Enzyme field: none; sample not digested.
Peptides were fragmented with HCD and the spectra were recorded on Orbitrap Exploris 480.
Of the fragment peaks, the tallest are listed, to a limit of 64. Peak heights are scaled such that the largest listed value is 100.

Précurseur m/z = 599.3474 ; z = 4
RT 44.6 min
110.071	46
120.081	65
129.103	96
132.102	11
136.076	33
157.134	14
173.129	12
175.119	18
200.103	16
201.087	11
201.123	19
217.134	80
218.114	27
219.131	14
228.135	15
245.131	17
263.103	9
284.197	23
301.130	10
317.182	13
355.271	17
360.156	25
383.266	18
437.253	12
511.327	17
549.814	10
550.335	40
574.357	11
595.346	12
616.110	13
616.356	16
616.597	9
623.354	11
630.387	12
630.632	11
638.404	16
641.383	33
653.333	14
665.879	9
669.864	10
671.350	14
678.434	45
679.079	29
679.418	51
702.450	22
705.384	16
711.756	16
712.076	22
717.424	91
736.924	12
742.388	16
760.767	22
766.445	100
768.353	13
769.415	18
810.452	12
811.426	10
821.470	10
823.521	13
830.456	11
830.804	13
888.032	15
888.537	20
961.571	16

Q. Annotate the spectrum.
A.
mz,ion
175.119,y1 +R
437.253,y3 +YV
219.131,y3^2
550.335,y4 +L
678.434,y5 +K
574.357,y9^2
638.404,y10^2 +K
702.450,y11^2 +K
511.327,y12^3 +K
823.521,y13^2 +N
888.032,y14^2 +E
961.571,y15^2 +F
641.383,y15^3
679.079,y16^3 +L
717.424,y17^3 +D
766.445,y18^3 +F
245.131,b2 +PF
360.156,b3 +D
888.537,y7-NH3
217.134,a2
228.135,int(NI)
263.103,int(FD)
355.271,int(IKL)
120.081,immonium F
136.076,immonium Y
679.418,y16^3 M+1

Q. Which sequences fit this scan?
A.
  PFDLFENKKKKNNIKLYVR 99%

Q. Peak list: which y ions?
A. y1, y3, y4, y5, y9, y10, y11, y12, y13, y14, y15, y16, y17 and y18.

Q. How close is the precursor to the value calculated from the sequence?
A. The expected m/z is 599.3469, making the error +0.9 ppm.

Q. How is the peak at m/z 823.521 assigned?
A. The signal at m/z 823.521 corresponds to y13^2, namely the last 13 residues (NKKKKNNIKLYVR), charge 2+.

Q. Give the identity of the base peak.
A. The peak at m/z 766.445 belongs to y18^3, i.e. the last 18 residues (FDLFENKKKKNNIKLYVR), charge 3+.